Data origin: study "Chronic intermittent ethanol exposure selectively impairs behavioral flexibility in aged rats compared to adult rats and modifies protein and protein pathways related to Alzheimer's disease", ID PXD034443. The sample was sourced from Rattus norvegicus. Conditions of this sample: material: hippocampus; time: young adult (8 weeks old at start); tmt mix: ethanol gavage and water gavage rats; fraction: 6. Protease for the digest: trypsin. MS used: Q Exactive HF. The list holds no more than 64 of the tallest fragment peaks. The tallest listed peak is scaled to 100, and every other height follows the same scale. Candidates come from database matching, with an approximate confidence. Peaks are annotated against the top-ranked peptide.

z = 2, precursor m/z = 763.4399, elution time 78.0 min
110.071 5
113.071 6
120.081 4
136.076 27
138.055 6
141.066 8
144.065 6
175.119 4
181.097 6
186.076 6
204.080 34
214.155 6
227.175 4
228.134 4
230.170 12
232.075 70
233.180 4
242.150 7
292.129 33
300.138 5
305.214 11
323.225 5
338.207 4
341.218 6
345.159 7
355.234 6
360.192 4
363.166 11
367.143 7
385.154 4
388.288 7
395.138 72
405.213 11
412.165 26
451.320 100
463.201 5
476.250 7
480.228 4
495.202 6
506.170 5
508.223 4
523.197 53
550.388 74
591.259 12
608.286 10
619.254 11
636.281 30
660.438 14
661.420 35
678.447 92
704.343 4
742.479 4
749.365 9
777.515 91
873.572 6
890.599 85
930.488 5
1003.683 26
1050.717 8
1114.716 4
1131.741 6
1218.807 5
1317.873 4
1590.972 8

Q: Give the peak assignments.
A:
451.320  y1
678.447  y3
777.515  y4
890.599  y5
550.388  y2
395.138  b3
232.075  b2
523.197  b4
661.420  y3-NH3
204.080  a2
292.129  internal-YQ
636.281  b5
136.076  immonium Y
1003.683  y6
660.438  y3-H2O
305.214  intact tag
405.213  internal-YQI
363.166  internal-AYQ
619.254  b5-NH3
608.286  a5
749.365  b6
367.143  a3
242.150  internal-QI
476.250  internal-AYQI
873.572  y5-NH3
355.234  internal-QIL
1131.741  y7
214.155  internal-QI-CO
495.202  a4
341.218  internal-LVQ
506.170  b4-NH3
227.175  internal-IL
228.134  internal-VQ
1114.716  y7-NH3

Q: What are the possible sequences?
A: C[Carbamidomethyl]AYQILVQVK[TMTpro]
Confidence: 0.99

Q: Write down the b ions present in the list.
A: b2, b3, b4, b5 and b6.